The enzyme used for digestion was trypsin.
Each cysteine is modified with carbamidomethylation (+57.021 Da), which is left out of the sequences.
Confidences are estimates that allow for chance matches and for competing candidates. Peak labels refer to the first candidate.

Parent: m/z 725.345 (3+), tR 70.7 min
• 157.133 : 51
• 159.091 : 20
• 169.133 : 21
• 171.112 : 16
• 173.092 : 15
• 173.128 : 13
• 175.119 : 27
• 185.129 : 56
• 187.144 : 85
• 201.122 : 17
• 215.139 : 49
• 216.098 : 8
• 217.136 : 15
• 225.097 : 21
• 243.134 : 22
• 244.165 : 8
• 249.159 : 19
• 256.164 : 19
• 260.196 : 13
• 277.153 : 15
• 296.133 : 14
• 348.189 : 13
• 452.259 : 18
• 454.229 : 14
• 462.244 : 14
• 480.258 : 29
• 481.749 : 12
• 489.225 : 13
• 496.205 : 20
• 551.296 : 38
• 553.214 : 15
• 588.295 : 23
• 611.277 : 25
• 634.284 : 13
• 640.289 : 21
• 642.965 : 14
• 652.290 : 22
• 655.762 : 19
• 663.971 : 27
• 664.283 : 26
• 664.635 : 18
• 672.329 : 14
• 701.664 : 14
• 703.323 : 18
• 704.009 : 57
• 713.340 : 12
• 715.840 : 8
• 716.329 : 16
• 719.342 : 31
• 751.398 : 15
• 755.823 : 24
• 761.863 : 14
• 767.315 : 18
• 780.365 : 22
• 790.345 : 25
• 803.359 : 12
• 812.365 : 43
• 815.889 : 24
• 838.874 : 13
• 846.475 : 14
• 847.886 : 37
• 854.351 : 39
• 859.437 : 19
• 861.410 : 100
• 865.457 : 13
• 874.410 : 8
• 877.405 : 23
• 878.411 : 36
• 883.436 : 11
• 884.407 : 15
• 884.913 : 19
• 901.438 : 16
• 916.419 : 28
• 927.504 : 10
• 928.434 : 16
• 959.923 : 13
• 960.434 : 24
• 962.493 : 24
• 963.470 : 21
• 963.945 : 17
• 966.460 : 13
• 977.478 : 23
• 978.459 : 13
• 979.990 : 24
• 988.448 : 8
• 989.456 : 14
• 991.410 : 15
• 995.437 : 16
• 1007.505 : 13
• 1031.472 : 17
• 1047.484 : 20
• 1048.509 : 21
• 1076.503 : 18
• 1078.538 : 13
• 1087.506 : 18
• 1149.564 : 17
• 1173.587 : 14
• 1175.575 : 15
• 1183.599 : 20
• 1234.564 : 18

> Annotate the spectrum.
y1 at 175.12 | y4 at 553.21 | y5 at 652.29 | y6 at 767.32 | y7 at 854.35 | y8 at 991.41 | y8++ at 496.21 | y11++ at 655.76 | y13++ at 755.82 | y14++ at 812.37 | y15++ at 847.89 | y16++ at 916.42 | y17++ at 959.92 | y17+++ at 640.29 | y18++ at 995.44 | y18+++ at 663.97 | y19+++ at 701.66 | b2 at 185.13 | b3 at 256.16 | b5 at 480.26 | b6 at 551.30 | b8 at 751.40 | b12 at 1183.60 | b15++ at 761.86 | b17++ at 884.91 | y4-CH4SO at 489.23 | y5-CH4SO at 588.30 | y7-CH4SO at 790.35 | y14-CH4SO++ at 780.37 | y14-H2O++ at 803.36 | y15-CH4SO++ at 815.89 | y15-H2O++ at 838.87 | y16-CH4SO++ at 884.41 | b5-H2O at 462.24 | b9-H2O at 846.48 | a2 at 157.13 | a5 at 452.26 | prec-CH4SO+++ at 704.01 | prec-H2O+++ at 719.34 | prec++ at 1087.51 | internal ASH at 296.13 | internal SIF at 348.19

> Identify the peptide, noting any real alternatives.
ALASHALSIFGDHSDVM[Oxidation]ACR
How sure: almost certain, 99%
Competing matches: none close